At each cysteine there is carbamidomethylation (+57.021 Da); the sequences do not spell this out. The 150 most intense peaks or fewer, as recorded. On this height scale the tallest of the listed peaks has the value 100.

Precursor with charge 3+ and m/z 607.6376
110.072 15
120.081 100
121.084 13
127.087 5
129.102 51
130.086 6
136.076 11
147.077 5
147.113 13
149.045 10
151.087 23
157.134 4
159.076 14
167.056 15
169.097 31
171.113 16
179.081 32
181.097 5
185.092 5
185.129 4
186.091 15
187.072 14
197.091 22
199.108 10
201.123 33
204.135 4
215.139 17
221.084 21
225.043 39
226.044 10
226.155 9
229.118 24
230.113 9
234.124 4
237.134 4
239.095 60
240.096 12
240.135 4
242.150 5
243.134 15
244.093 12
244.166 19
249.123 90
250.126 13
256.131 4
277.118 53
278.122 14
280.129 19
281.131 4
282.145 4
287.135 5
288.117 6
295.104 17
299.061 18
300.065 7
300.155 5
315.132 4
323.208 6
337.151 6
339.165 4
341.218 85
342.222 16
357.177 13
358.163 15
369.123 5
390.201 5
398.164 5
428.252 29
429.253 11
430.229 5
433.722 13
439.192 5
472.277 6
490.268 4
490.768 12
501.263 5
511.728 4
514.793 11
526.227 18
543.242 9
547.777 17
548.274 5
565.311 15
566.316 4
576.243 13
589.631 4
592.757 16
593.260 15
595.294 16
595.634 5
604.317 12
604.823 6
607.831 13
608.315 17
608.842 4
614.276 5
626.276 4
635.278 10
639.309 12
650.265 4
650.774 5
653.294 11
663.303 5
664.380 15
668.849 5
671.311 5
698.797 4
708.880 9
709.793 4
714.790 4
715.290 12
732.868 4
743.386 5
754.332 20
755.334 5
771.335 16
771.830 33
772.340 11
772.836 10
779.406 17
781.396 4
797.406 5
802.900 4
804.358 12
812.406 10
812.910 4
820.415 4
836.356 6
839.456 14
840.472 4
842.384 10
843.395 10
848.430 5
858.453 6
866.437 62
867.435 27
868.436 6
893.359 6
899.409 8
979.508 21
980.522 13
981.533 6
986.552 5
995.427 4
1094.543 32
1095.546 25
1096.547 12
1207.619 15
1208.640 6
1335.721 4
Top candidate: PTTGEGALDLSDVHSPPK
Probability: 99%
Also possible: n/a
Mods: none; Formula: C78H125N21O29; Monoisotopic mass: 1819.8952 Da; Precursor mass error: -2.3 ppm; Explained intensity: 35%; Backbone bonds with an ion: 15 of 17; From protein: Centrosomal protein 43 (CEP43, O95684); Protein positions: 142-159; Taxon: Homo sapiens
Labelled peaks:
341.22,y3
866.44,y8
129.10,y1-18
1094.54,y10
428.25,y4
867.44,y8 iso1
1095.55,y10 iso1
979.51,y9
244.17,y2
547.78,y10^2
779.41,y7
171.11,y3^2
342.22,y3 iso1
664.38,y6
565.31,y5
110.07,imm(H)
1207.62,y11
147.11,y1
357.18,b4
433.72,y8^2
604.32,y11^2
1096.55,y10 iso2
244.09,int GEG
429.25,y4 iso1
843.40,b9 iso1
842.38,b9
199.11,b2
226.16,y2-18
543.24,b6
130.09,y1-17
868.44,y8 iso2
604.82,y11^2 iso1
288.12,int TGE
323.21,y3-18
548.27,y10^2 iso1
300.16,b3
242.15,int GAL
614.28,b7
848.43,y8-18
390.20,y7^2
181.10,b2-18
439.19,int SDVH
732.87,y14^2
339.17,b4-18
490.27,y9^2
802.90,y16-18^2
315.13,int GEGA
566.32,y5 iso1
282.15,b3-18

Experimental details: The sample was taken from Homo sapiens. The experiment used HCD for fragmentation.